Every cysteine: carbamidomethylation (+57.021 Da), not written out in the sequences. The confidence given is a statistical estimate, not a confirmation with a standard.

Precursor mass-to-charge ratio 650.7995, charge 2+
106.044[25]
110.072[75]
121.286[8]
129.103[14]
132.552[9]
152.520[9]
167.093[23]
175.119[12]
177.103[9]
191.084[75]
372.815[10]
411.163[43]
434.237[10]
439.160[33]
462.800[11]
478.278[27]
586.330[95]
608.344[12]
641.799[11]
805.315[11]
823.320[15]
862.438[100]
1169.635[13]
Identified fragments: immonium H = 110.072, y1-H2O = 129.103, a4 = 411.163, b4 = 439.160, y4 = 478.278, p-H2O^2 = 641.799, b8-H2O = 805.315, b8 = 823.320, y8 = 862.438
Likeliest peptide: DEGHPEGTPPHK - 60%

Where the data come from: Sample source (organism): Streptomyces rimosus subsp. rimosus. The sample: material: cells. The sample was digested using trypsin. The peptides were measured on Q Exactive HF. Fragments with a clear isotope pattern were recalculated as singly charged ions.